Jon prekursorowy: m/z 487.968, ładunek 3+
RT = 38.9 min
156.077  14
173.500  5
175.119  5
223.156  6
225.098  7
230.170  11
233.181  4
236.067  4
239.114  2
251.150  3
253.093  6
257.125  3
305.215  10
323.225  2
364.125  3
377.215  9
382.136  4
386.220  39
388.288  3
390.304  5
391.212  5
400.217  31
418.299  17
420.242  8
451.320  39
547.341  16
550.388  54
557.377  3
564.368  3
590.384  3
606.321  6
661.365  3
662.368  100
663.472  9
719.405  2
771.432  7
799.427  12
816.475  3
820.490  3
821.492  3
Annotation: y1+ +K[TMTpro] 451.320, y2+ +V 550.388, y3+ +I 663.472, b1+ +[TMTpro]-I 418.299, b2+ +E 547.341, b3+ +D 662.368, b4+ +H 799.427, b4++ 400.217, b4-H2O++ 391.212, a1+ 390.304, a4+ 771.432, int(HI-CO) 223.156, int(DH-CO) 225.098, int(HI) 251.150, int(DH) 253.093, int(EDH-H2O) 364.125, int(EDH) 382.136, whole tag 305.215
Assignment: [TMTpro]-IEDHIVK[TMTpro] (almost certain, 99%)
Formula: C54[13C]14H114N12[15N]4O18 | Calculated monoisotopic mass: 1460.8848 Da | Share of listed intensity explained: 71% | Backbone bonds with an ion: 6 of 6

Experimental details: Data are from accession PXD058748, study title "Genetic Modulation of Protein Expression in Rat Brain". Derived from Rattus norvegicus. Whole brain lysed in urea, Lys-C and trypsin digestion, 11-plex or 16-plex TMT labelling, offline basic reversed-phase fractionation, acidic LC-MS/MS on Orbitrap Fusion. Recorded for this sample: material: whole brain. The protease here was trypsin. MS/MS on Orbitrap Fusion, fragmentation by HCD.